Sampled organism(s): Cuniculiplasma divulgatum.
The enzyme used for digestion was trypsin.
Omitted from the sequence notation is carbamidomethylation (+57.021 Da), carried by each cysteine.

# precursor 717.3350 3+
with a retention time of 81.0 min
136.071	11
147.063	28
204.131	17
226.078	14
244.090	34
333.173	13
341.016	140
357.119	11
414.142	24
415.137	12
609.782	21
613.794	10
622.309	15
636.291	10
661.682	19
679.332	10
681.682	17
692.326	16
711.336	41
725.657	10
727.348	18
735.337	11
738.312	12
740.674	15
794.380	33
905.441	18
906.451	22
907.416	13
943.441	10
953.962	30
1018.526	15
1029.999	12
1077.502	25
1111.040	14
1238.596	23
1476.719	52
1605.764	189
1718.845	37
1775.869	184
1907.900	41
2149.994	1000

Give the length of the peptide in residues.
A total of 19 residues.

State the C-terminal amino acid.
It is lysine (K).

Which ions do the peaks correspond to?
{"2149.99": "p", "1605.76": "y14", "1775.87": "y16", "1476.72": "y13", "711.34": "p-H2O^3", "1718.85": "y15", "244.09": "b2", "794.38": "y14-H2O^2", "953.96": "y17^2", "414.14": "b4-H2O", "905.44": "y8", "1018.53": "y9"}

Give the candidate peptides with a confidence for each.
ENMGIESFSHLAQELMEGK
Posterior probability: 0.99

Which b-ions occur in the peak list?
b2.

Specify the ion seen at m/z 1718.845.
The signal at m/z 1718.845 corresponds to y15, namely the last 15 residues (IESFSHLAQELMEGK), charge 1+.

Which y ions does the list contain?
y8, y9, y13, y14, y15, y16 and y17.